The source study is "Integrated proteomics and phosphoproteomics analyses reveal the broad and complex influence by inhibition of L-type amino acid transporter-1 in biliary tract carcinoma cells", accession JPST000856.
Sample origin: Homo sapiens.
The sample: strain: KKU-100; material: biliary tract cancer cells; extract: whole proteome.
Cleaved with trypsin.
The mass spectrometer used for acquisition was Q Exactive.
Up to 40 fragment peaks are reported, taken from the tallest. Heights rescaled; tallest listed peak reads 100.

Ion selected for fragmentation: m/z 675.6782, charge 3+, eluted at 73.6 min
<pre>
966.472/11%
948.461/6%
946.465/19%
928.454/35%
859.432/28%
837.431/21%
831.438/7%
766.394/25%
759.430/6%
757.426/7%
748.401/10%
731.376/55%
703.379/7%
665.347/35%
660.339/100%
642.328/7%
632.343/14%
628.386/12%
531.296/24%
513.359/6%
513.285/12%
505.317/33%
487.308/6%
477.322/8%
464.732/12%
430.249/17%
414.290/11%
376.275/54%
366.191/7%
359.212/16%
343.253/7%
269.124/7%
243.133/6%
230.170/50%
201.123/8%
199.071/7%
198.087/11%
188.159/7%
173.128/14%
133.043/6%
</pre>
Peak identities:
376.275,y1 +K[TMT6plex]
505.317,y2 +E
665.347,y3 +C[Carbamidomethyl]
766.394,y4 +T
837.431,y5 +A
966.472,y6 +E
359.212,b1 +[TMT6plex]-E
430.249,b2 +A
531.296,b3 +T
660.339,b4 +E
731.376,b5 +A
859.432,b6 +Q
946.465,b7 +S
487.308,y2-H2O
948.461,y6-H2O
513.285,b3-H2O
642.328,b4-H2O
928.454,b7-H2O
632.343,a4
703.379,a5
831.438,a6
173.128,internal-SL-CO
201.123,internal-SL
243.133,internal-LE
133.043,imm(C(cam))
230.170,tag ion
Candidate sequences:
1. [TMT6plex]-EATEAQSLEATC[Carbamidomethyl]EK[TMT6plex] | almost certain
PTMs: a TMT 6/10/11-plex tag on the N-terminus, carbamidomethylation on C12 and a TMT 6/10/11-plex tag on K14; Chemical formula: C78[13C]8H143N19[15N]2O32S; Explained intensity: 84%